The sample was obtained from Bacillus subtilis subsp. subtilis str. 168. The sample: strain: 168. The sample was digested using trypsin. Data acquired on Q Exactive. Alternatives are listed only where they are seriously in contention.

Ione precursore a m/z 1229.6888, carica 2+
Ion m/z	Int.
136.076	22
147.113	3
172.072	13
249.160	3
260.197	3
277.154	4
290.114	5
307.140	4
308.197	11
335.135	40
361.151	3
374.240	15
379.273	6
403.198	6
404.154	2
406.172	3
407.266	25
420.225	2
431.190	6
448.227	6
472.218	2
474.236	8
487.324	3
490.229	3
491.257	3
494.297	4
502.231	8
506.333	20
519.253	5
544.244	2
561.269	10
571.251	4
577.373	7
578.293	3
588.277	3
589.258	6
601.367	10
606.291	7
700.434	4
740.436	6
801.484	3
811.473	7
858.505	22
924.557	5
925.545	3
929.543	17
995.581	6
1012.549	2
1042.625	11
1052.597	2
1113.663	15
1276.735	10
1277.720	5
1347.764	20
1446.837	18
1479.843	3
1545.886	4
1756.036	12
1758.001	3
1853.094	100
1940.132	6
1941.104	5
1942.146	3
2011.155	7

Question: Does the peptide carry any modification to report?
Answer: No modifications to list.

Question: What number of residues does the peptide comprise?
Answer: 24 amino acid residues.

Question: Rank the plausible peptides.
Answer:
#1 GNYLASPPLVVAYALAGTVNINLK [secure, 99%]

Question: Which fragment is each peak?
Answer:
136.076	imm(Y)
147.113	y1+
172.072	b2+
249.160	internal YL-CO
260.197	y2+
277.154	internal YL
307.140	a3+
308.197	internal PPL
335.135	b3+
374.240	y3+
407.266	internal PPLV
431.190	b4-NH3+
487.324	y4+
502.231	b5-NH3+
506.333	internal PPLVV
519.253	b5+
577.373	internal PPLVVA
578.293	a6+
588.277	b6-H2O+
589.258	b6-NH3+
601.367	y5+
606.291	b6+
700.434	y6+
801.484	y7+
858.505	y8+
929.543	y9+
1012.549	b10+
1042.625	y10+
1113.663	y11+
1276.735	y12+
1347.764	y13+
1446.837	y14+
1756.036	y17+
1853.094	y18+
1940.132	y19+
2011.155	y20+

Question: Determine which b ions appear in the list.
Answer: b2, b3, b5, b6 and b10.

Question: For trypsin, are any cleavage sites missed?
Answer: There are none.